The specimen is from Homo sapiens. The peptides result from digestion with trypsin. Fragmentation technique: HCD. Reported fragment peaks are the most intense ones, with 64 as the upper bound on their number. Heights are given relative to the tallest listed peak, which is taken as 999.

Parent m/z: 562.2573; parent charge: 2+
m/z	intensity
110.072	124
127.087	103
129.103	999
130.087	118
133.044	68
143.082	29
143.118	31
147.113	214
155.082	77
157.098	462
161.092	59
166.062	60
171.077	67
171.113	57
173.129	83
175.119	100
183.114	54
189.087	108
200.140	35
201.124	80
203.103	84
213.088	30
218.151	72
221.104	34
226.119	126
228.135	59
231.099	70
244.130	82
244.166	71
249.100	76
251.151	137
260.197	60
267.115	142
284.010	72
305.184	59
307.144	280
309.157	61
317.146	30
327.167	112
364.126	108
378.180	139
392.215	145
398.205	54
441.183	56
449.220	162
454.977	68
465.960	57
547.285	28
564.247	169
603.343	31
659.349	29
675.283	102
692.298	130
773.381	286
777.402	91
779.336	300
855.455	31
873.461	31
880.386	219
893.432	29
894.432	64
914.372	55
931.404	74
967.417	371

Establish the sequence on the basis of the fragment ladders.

The neutral mass calculated from the precursor m/z 562.2573 and charge 2+ is 1122.500 Da.

y-ion series, C-terminus onward, starting at 19.018 (water plus a proton):
y1 147.113: +128.095 = K
y2 307.144: +160.031 = C(+57.02)
y3 378.180: +71.036 = A
y4 449.220: +71.040 = A
y5 564.247: +115.027 = D
y6 692.298: +128.051 = Q
y7 779.336: +87.038 = S
y8 880.386: +101.050 = T
y9 967.417: +87.031 = S
From the final y ion to the whole peptide (MH+): 156.09 = a mass that would fit R, or G + V

Reading the b ions from the N-terminus, with a proton (1.007) as the start:
b ion 157.098: +156.091 = a mass that would fit R, or G + V
b ion 244.130: +87.032 = S

What the steps support is (156.091 Da)STSQDAAC(cam)K; they leave the rest open.

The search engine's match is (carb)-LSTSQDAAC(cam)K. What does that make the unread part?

156.091: (carb)-L, 156.090 by calculation
The peptide's calculated mass is 1122.498 Da.

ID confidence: 99%
Fragment matches: 129.103 [a(1)] | 130.087 [y(1)-NH3] | 133.044 [Imm-C(cam)] | 143.082 [int AA] | 147.113 [y(1)] | 157.098 [b(1)] | 161.092 [int ST-CO] | 171.077 [int ST-H2O] | 189.087 [int ST] | 226.119 [b(2)-H2O] | 244.130 [b(2)] | 307.144 [y(2)] | 317.146 [int TSQ] | 327.167 [b(3)-H2O] | 378.180 [y(3)] | 449.220 [y(4)] | 564.247 [y(5)] | 692.298 [y(6)] | 779.336 [y(7)] | 880.386 [y(8)] | 967.417 [y(9)]